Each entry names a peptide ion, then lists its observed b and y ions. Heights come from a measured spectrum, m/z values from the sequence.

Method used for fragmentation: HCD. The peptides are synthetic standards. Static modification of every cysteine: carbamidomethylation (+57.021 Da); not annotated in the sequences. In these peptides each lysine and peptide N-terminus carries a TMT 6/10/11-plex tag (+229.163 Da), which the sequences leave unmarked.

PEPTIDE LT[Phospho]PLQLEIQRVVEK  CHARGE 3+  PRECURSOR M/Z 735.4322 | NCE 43
343.254 = 85 [b1];
376.276 = 90 [y1];
430.282 = 7 [y5^2];
494.311 = 5 [y6^2];
505.318 = 61 [y2];
524.268 = 14 [b2];
550.853 = 45 [y7^2];
604.387 = 60 [y3];
615.374 = 7 [y8^2];
671.916 = 16 [y9^2];
703.455 = 63 [y4];
734.405 = 10 [b4];
735.946 = 19 [y10^2];
792.488 = 12 [y11^2];
841.014 = 100 [y12^2];
859.556 = 4 [y5];
862.464 = 11 [b5];
987.615 = 6 [y6];
1100.699 = 6 [y7];
1229.741 = 6 [y8];
1342.826 = 4 [y9]

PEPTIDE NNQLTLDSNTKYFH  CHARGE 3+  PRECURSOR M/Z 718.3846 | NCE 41
156.077 = 100 [y1];
303.145 = 16 [y2];
344.213 = 22 [b1];
458.256 = 31 [b2];
466.208 = 4 [y3];
586.315 = 83 [b3];
699.399 = 36 [b4];
800.446 = 28 [b5];
823.466 = 12 [y4];
844.473 = 5 [b11^2];
913.530 = 6 [b6];
924.514 = 4 [y5];
926.004 = 2 [b12^2];
1028.557 = 13 [b7];
1115.589 = 3 [b8];
1125.589 = 3 [y7];
1240.616 = 2 [y8];
1330.680 = 2 [b10]

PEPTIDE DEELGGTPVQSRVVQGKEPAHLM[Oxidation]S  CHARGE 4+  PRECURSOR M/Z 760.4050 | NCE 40
253.085 = 19 [y2];
345.197 = 29 [b1];
366.169 = 8 [y3];
474.240 = 24 [b2];
503.228 = 8 [y4];
603.282 = 77 [b3];
671.318 = 5 [y6];
716.366 = 33 [b4];
747.086 = 12 [b17^3];
749.889 = 9 [b12^2];
773.388 = 22 [b5];
790.101 = 50 [b18^3];
799.423 = 3 [b13^2];
822.452 = 31 [b19^3];
830.409 = 45 [b6];
846.131 = 100 [b20^3];
848.957 = 4 [b14^2];
891.817 = 21 [b21^3];
892.488 = 15 [y14^2];
931.457 = 25 [b7]

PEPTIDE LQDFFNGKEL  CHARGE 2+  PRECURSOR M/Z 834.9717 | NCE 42
343.254 = 62 [b1];
471.313 = 33 [b2];
586.340 = 100 [b3];
618.402 = 11 [y3];
675.424 = 25 [y4];
733.408 = 22 [b4];
789.467 = 21 [y5];
880.477 = 15 [b5];
936.535 = 12 [y6];
994.520 = 11 [b6];
1051.541 = 11 [b7];
1083.604 = 11 [y7];
1198.631 = 6 [y8];
1326.689 = 6 [y9]

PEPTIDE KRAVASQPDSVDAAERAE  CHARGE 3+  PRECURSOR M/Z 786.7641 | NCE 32
148.060 = 4 [y1];
219.098 = 2 [y2];
372.268 = 5 [b2^2];
375.199 = 14 [y3];
407.787 = 2 [b3^2];
457.321 = 4 [b4^2];
492.840 = 2 [b5^2];
536.356 = 6 [b6^2];
575.278 = 3 [y5];
580.265 = 5 [y11^2];
600.385 = 43 [b7^2];
646.315 = 71 [y6];
648.911 = 3 [b8^2];
706.425 = 100 [b9^2];
749.941 = 11 [b10^2];
761.342 = 9 [y7];
799.475 = 10 [b11^2];
856.988 = 95 [b12^2];
860.411 = 2 [y8];
892.507 = 10 [b13^2];
928.026 = 10 [b14^2];
947.443 = 37 [y9];
992.547 = 12 [b15^2];
1062.470 = 2 [y10];
1159.523 = 19 [y11];
1199.762 = 4 [b7]